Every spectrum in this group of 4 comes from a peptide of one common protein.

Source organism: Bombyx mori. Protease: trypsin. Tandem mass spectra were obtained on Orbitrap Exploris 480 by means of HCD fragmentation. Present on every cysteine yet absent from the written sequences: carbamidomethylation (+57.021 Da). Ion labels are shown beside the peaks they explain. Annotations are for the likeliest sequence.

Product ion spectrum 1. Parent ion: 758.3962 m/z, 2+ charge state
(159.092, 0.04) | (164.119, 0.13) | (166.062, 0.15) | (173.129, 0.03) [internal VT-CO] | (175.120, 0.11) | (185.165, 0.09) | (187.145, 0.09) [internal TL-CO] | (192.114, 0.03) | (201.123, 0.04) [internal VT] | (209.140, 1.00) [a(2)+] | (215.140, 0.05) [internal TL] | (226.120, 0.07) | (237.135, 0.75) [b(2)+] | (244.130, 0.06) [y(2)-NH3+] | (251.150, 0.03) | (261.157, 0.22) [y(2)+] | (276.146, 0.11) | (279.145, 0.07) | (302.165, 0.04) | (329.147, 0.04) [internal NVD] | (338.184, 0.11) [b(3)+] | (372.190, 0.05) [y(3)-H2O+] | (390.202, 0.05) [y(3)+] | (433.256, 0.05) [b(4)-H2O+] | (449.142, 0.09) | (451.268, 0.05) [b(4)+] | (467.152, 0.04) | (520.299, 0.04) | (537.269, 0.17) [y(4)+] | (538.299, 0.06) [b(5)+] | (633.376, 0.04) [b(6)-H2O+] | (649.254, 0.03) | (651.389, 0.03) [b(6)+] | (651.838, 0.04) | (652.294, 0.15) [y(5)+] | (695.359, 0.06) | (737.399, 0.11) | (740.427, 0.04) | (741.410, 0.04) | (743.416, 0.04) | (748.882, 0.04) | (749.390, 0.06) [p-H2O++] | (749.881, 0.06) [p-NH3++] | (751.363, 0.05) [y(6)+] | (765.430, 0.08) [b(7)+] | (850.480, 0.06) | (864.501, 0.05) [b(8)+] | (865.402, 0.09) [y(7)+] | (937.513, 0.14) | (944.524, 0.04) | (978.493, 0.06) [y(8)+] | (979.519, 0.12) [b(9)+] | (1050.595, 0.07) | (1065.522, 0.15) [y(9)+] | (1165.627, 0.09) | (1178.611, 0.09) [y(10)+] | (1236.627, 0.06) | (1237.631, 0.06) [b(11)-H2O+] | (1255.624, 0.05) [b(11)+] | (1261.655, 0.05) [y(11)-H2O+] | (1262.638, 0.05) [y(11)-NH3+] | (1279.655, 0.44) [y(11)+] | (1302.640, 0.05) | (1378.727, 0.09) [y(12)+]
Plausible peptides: {"HVTLSLNVDFENK": "high"}

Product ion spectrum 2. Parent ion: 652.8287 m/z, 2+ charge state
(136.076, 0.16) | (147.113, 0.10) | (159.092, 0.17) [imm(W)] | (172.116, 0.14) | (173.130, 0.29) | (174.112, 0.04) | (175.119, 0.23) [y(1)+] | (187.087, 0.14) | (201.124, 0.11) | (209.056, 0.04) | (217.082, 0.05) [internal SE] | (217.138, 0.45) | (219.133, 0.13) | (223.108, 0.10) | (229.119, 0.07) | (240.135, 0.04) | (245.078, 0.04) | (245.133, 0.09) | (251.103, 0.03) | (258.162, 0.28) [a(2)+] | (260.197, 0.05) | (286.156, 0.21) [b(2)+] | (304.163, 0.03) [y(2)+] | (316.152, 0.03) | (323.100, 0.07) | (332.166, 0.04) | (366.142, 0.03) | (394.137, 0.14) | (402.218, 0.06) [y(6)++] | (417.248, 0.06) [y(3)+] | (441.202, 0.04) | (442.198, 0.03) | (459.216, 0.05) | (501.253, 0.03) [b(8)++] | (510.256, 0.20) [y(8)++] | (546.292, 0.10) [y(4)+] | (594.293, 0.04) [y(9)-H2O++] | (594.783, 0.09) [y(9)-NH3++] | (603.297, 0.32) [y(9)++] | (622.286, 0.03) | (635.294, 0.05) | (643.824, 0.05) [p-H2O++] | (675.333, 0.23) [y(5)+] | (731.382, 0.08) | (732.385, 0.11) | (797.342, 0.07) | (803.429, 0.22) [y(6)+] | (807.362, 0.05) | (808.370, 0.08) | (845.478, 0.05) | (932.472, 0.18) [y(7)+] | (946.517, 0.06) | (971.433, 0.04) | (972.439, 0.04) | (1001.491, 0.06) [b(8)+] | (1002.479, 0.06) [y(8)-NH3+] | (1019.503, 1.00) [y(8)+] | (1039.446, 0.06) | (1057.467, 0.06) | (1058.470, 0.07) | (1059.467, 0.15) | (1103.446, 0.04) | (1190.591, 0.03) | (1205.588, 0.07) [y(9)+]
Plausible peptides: {"VWSEKEEIER": "high"}

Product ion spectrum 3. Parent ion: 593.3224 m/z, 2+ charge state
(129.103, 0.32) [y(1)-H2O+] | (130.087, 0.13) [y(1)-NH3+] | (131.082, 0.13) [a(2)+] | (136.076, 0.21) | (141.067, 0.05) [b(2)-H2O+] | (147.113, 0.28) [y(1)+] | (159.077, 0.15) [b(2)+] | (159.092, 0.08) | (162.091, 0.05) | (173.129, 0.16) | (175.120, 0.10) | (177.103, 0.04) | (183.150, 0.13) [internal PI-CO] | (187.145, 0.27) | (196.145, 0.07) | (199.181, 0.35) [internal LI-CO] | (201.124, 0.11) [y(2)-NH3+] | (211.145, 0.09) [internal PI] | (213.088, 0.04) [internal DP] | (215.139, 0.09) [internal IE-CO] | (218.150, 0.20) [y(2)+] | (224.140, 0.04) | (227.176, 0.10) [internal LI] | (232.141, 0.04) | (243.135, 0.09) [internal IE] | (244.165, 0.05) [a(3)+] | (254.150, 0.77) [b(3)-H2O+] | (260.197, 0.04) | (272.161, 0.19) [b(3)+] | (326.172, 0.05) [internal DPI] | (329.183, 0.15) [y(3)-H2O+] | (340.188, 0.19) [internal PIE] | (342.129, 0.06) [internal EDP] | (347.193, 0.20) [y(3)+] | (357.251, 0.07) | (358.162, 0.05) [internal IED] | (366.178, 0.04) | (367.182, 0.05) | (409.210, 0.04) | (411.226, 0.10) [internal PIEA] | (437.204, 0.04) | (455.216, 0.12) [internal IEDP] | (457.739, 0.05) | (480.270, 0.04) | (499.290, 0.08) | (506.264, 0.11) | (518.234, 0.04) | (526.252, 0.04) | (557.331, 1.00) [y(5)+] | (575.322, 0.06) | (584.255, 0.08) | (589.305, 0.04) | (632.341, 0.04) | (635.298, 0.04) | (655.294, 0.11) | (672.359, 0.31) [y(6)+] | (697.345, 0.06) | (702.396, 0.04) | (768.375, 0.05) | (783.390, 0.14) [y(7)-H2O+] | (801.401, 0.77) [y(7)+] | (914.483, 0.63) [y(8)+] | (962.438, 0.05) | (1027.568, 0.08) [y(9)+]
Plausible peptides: {"ASLIEDPIEAK": "high"}

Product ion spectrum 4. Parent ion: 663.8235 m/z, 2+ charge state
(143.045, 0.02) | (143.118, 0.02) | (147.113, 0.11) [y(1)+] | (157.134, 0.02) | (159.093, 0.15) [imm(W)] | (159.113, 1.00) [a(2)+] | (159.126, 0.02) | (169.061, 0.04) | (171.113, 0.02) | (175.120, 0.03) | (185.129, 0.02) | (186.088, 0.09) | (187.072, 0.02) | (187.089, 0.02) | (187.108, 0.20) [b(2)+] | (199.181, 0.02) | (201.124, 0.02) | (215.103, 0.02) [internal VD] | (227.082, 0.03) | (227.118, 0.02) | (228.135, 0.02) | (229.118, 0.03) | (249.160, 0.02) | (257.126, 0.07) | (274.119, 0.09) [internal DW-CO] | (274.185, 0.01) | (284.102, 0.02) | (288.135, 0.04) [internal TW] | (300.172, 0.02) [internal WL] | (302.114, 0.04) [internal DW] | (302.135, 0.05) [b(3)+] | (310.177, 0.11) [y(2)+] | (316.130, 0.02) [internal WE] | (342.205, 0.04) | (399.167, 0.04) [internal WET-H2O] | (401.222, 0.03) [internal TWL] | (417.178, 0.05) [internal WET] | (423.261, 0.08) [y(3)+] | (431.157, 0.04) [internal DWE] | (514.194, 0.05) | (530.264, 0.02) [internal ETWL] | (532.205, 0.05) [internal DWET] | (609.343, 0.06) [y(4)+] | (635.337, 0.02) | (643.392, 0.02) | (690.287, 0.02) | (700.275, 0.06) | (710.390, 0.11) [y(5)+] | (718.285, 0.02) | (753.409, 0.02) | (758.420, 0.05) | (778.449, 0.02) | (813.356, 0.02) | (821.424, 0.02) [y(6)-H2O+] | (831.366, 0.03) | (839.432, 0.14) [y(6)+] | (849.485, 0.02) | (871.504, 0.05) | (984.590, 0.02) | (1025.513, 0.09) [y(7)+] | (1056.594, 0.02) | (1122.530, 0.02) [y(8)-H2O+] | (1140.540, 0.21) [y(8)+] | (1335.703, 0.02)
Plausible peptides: {"SVDWETWLYK": "high"}

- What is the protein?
  Peptidase M1 leukotriene A4 hydrolase/aminopeptidase C-terminal domain-containing protein (732953, A0A8R2DLU4).

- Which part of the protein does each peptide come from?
  HVTLSLNVDFENK (86-98), VWSEKEEIER (347-356), ASLIEDPIEAK (457-467), SVDWETWLYK (573-582).

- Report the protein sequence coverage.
  6%, that is 44 of 740 residues.